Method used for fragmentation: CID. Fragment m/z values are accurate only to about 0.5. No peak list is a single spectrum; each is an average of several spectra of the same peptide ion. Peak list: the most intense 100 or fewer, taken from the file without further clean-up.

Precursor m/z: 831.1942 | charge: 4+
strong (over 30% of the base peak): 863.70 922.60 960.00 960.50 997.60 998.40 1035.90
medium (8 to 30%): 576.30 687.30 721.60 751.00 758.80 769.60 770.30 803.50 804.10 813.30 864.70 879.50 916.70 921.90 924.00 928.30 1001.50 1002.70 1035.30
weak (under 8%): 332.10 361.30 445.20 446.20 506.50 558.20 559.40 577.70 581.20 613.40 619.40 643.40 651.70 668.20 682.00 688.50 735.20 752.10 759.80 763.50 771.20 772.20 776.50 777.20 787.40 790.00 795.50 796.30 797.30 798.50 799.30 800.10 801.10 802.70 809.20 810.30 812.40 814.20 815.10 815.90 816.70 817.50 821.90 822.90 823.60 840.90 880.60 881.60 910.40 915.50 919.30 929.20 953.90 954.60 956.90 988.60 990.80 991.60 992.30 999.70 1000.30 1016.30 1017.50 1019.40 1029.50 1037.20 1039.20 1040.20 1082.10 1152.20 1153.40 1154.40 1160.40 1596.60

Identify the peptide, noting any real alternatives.
AFLLIEDLTGSC(cam)FEPLPQGLLLHELPDRK
Estimated confidence: very strong, 99%
Could also be: -

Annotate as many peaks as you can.
| m/z | ion |
|---|---|
| 332.10 | b3 |
| 445.20 | b4 |
| 446.20 | b4 13C |
| 576.30 | y15^3+ |
| 687.30 | b6 |
| 721.60 | y18^3+ |
| 758.80 | y13^2+ |
| 769.60 | y20^3+ |
| 803.50 | y21^3+ |
| 863.70 | y15^2+ |
| 879.50 | y23^3+ |
| 915.50 | b8 |
| 922.60 | y24^3+ |
| 928.30 | y16^2+ |
| 960.00 | y25^3+ |
| 997.60 | y26^3+ |
| 1001.50 | y17^2+ |
| 1035.30 | y27^3+ |

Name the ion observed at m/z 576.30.
The ion y15^3+ accounts for m/z 576.30: the last 15 residues (PLPQGLLLHELPDRK), charge 3+.

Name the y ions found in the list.
y13, y15, y16, y17, y18, y20, y21, y23, y24, y25, y26 and y27.